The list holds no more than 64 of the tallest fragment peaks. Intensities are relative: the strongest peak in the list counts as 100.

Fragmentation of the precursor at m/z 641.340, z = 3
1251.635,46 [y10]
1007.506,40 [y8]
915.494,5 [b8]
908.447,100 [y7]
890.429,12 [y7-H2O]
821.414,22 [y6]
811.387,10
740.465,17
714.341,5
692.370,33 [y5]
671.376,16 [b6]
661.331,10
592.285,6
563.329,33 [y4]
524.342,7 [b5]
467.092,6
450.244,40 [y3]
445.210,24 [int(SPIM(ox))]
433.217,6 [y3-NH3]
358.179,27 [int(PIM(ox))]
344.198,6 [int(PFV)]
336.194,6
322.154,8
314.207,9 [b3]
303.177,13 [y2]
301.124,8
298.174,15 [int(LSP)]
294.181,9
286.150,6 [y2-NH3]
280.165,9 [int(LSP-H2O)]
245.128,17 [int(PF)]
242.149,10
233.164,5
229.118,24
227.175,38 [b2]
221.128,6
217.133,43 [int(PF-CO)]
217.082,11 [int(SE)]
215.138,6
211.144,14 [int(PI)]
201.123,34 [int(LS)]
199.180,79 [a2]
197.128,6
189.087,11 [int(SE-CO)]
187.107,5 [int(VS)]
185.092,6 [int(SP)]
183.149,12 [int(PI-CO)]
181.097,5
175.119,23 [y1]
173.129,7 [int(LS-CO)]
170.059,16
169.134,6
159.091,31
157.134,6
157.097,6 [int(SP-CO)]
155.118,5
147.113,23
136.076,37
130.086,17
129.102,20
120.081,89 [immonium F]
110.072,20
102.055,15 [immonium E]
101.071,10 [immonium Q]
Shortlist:
#1 LLSPIM(ox)PFVSEELFQR, 99%
Elemental formula: C89H140N20O25S; Theoretical neutral mass: 1921.0019 Da; Share of listed intensity explained: 73%; Bonds covered: 12 of 15; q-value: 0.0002; Protein: Valine--tRNA ligase (vars1, F1Q740); Order taken from the database: P4-I5, P7-F8

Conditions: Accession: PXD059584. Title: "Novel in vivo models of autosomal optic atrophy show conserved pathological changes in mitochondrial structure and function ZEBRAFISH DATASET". The sample under study is from Danio rerio. The sample: material: larval heads. Protease: trypsin. The peptides were measured on Q Exactive. Fragments with a clear isotope pattern were recalculated as singly charged ions.